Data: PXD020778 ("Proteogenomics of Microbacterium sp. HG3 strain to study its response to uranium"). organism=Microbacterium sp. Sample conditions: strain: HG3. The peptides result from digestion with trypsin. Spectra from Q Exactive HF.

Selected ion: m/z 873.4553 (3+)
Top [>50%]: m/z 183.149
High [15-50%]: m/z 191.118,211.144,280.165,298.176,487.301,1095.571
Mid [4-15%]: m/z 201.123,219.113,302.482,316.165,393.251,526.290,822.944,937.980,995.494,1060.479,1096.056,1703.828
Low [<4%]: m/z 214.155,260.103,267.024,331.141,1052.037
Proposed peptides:
1. AFPISIDTEPYLELAAREDIQAR (prob. 0.90)
Modifications: none
Formula: C117H184N30O38
Monoisotopic mass: 2617.3388 Da
Precursor neutral mass: 2617.344 Da
Stretches of unproven order: A1-F2, T8-E9, P10-D19, I20-R23
Assignments: 298.176 int(PIS); 487.301 y4; 191.118 a2; 1095.571 y19 2+; 280.165 int(PIS-H2O); 316.165 b3; 219.113 b2; 995.494 y17 2+; 526.290 int(PISID); 937.980 y16 2+; 822.944 y14 2+; 1052.037 y18 2+